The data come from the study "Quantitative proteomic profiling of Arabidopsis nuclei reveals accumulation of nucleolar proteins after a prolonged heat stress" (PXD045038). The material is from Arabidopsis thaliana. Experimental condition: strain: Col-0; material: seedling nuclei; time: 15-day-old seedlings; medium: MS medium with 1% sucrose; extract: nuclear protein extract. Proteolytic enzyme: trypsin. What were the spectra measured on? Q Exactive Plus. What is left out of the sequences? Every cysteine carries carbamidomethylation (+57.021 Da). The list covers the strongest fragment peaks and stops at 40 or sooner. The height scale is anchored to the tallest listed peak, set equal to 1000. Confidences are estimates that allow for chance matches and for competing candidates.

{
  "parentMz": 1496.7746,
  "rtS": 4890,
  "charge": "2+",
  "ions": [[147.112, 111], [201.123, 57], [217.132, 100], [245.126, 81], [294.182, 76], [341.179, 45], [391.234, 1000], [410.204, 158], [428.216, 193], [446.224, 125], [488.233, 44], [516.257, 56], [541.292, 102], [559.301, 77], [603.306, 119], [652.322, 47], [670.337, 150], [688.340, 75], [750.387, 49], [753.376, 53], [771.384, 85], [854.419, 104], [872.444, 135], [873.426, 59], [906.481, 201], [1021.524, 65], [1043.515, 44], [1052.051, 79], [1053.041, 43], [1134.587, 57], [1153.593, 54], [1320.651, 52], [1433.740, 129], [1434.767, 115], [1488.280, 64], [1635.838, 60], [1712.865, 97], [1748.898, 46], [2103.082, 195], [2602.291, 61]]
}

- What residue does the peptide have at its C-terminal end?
  K = lysine.

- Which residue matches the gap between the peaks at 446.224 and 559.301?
  The separation is 113.077, consistent with leucine or isoleucine (L/I) at residue mass 113.084.

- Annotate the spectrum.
  391.23 = y3, 906.48 = y7, 2103.08 = y18, 428.22 = b5-H2O, 670.34 = b7-H2O, 872.44 = b9-H2O, 1433.74 = y11, 446.22 = b5, 603.31 = y5, 147.11 = y1, 541.29 = b6-H2O, 217.13 = internal FP-CO, 771.38 = b8-H2O, 245.13 = internal FP, 1052.05 = y18(2+), 559.30 = b6, 294.18 = y2, 688.34 = b7, 1021.52 = y8, 1488.28 = precursor-NH3(2+), 2602.29 = b24, 1635.84 = y13, 1134.59 = y9, 201.12 = b2, 516.26 = internal DRFP, 1320.65 = y10, 750.39 = y6, 1748.90 = y14, 1043.52 = y18-NH3(2+)

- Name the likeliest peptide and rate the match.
  SLSSALETTPGSLLSDLWLDRFPDPFK, 99%